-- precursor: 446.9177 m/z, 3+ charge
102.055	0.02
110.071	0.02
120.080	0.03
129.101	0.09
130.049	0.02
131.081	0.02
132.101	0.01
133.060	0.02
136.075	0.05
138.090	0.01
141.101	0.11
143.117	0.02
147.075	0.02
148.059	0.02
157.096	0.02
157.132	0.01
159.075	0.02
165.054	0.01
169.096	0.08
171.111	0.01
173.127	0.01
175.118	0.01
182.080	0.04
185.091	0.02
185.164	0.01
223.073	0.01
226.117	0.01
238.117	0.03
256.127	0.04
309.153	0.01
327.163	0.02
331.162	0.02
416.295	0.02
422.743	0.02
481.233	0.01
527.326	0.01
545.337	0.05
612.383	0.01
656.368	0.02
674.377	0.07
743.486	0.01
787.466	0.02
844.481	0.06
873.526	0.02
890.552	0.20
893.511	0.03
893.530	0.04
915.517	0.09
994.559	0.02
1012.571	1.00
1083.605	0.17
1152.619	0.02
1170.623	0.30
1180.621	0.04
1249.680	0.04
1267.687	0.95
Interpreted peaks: 1012.571 [y9], 1267.687 [y12], 1083.605 [y10], 141.101 [a2], 915.517 [y8], 169.096 [b2], 674.377 [y5], 844.481 [y7], 545.337 [y4], 256.127 [b3], 1249.680 [y12-H2O], 238.117 [b3-H2O], 1152.619 [y11-H2O], 102.055 [Imm-E], 185.091 [PS internal], 994.559 [y9-H2O], 131.081 [SA-CO internal], 656.368 [y5-H2O], 422.743 [y7++], 787.466 [y6], 159.075 [SA internal], 416.295 [y3], 157.096 [PS-CO internal], 143.117 [GL-CO internal], 327.163 [b4], 175.118 [y1], 527.326 [y4-H2O], 309.153 [b4-H2O], 171.111 [GL internal], 226.117 [PAG internal], 481.233 [PSAPAG internal]
Proposed peptide: APSAPAGLEEKLR
Chance of being right: 99%
Mods: none | Calculated monoisotopic mass: 1337.7303 Da | Precursor mass error: +0.7 ppm | Share of listed intensity explained: 74% | Cleavages seen: 11 of 12 | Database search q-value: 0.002 | Protein: Neuropeptide-like peptides nlp-40 (nlp-40, Q9N4D8) | Order not shown by the fragments: K11-L12

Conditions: Organism: Caenorhabditis elegans. Conditions of this sample: material: whole worms (adult hermaphrodites); time: day 2 of adulthood; medium: liquid culture with E. coli OP50; extract: methanol/water/acetic acid peptide extract, delipidated, size-excluded, C18 desalted. Take into account that no protease digestion was applied to these peptides. The instrument in this experiment was Q Exactive.